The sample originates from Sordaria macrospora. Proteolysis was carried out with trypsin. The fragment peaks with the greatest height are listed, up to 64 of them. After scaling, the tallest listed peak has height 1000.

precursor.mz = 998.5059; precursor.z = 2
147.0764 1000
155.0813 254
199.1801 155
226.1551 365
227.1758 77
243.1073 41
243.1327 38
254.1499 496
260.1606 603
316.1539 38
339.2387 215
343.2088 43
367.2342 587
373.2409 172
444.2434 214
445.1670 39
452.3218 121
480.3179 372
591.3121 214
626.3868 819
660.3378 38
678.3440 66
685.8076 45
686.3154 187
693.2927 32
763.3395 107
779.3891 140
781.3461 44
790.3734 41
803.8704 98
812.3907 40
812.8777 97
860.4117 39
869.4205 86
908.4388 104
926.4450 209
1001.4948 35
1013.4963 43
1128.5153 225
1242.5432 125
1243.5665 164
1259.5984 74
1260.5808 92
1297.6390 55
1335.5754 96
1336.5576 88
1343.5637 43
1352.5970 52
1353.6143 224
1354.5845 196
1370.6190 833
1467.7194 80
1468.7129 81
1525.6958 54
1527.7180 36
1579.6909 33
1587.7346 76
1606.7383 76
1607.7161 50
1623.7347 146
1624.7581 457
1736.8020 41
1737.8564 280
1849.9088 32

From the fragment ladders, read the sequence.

The precursor has m/z 998.5059 and charge 2+, which gives a neutral mass of 1994.997 Da.

y-ion ladder, read starting at the C-terminus, from H2O plus a proton (19.018):
y1 147.0764: +128.0586 = Q
y2 260.1606: +113.0842 = L/I
y3 373.2409: +113.0803 = L/I
y(n) 626.3868: +253.1459 = a gap that may be P + R (this step gives no order)
From the end of the y ladder to the whole peptide (MH+): 1369.62 = unidentified residues

In the b series, reading runs from the N-terminus and begins at a proton (1.007):
b(n) 444.2434: +443.2361 = unidentified residues
b(n) 591.3121: +147.0687 = F
b(n) 678.3440: +87.0319 = S
b(n) 779.3891: +101.0451 = T
b(n) 926.4450: +147.0559 = F
b(n) 1013.4963: +87.0513 = S
b(n) 1128.5153: +115.0190 = D
b(n) 1242.5432: +114.0279 = N
b(n) 1370.6190: +128.0758 = Q

Combined: <gap 443.2361>FSTFSDNQ<gap 253.1459>LLQ. These steps give only the mass of each gap. L is written for L/I.

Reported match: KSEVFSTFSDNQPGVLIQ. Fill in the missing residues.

- KSEV: calculated 443.238, observed 443.2361
- PGV: calculated 253.143, observed 253.1459
The peptide's calculated mass is 1994.995 Da.

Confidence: near certain
Fragment ions:
y1	147.0764
y2	260.1606
y3	373.2409
y6	626.3868
b4	444.2434
b5	591.3121
b6	678.3440
b7	779.3891
b8	926.4450
b9	1013.4963
b10	1128.5153
b11	1242.5432
b12	1370.6190
b12^2	685.8076
b15	1623.7347
b15^2	812.3907
b17	1849.9088
y2-NH3	243.1327
b6-H2O	660.3378
b8-H2O	908.4388
b12-H2O	1352.5970
b12-NH3	1353.6143
b15-NH3	1606.7383
b15-NH3^2	803.8704
b16-NH3^2	860.4117
int PG	155.0813
int LI-CO	199.1801
int LI	227.1758
int NQ	243.1073
int PGV	254.1499
int PGVL	367.2342
int SDNQ	445.1670
int PGVLI	480.3179